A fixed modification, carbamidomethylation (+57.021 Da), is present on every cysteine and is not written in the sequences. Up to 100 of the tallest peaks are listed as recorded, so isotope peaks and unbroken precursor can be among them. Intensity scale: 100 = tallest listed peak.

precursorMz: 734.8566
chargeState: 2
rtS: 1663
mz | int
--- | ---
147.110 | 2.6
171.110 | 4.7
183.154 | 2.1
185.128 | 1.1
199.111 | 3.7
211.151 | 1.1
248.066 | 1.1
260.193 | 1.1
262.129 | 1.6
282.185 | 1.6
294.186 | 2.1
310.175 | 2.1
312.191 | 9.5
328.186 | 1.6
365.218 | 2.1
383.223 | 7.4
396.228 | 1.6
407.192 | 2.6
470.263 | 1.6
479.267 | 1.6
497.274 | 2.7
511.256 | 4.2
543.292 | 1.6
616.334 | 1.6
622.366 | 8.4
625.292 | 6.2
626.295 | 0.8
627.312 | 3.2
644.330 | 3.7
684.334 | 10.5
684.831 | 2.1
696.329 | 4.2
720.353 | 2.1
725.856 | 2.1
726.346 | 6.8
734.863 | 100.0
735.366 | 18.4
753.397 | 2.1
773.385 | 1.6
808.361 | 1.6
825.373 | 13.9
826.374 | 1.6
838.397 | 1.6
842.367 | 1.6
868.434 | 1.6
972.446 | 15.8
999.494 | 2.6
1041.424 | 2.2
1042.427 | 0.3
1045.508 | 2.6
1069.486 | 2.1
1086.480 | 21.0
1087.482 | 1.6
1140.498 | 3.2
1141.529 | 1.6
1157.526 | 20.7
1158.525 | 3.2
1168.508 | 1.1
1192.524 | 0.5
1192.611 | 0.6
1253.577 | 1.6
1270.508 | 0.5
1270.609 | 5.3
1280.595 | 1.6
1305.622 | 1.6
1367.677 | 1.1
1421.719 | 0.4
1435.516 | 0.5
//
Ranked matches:
  TPLANFEANSNYK [firm]
Formula: C65H97N17O22
Monoisotopic mass: 1467.6994 Da
Matched intensity: 87%
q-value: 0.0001
Protein: isoleucine--tRNA ligase (CEY00_Acc00271, A0A2R6S0Q5)
Location: 188-200
Protein's organism: Actinidia chinensis
Explained peaks: 147.11 -> y1 | 171.11 -> a2 | 185.13 -> LA internal | 199.11 -> b2 | 294.19 -> b3-H2O | 310.18 -> y2 | 312.19 -> b3 | 365.22 -> b4-H2O | 383.22 -> b4 | 396.23 -> PLAN internal | 407.19 -> y3-NH3 | 479.27 -> b5-H2O | 497.27 -> b5 | 511.26 -> y4 | 543.29 -> PLANF internal | 625.29 -> y5 | 626.30 -> y5 13C | 627.31 -> b6-NH3 | 644.33 -> b6 | 684.33 -> y12++ | 684.83 -> y12++ 13C | 696.33 -> y6 | 725.86 -> p-H2O++ | 726.35 -> p-NH3++ | 734.86 -> p++ | 735.37 -> p++ 13C | 773.39 -> b7 | 808.36 -> y7-NH3 | 825.37 -> y7 | 826.37 -> y7 13C | 972.45 -> y8 | 1045.51 -> b10 | 1086.48 -> y9 | 1087.48 -> y9 13C | 1140.50 -> y10-NH3 | 1141.53 -> b11-H2O | 1157.53 -> y10 | 1158.53 -> y10 13C | 1253.58 -> y11-NH3 | 1270.61 -> y11 | 1367.68 -> y12

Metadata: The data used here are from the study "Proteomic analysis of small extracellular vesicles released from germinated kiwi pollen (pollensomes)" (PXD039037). The sample was sourced from Actinidia chinensis. Proteins were proteolysed with trypsin. The mass spectrometer used for acquisition was TripleTOF 6600.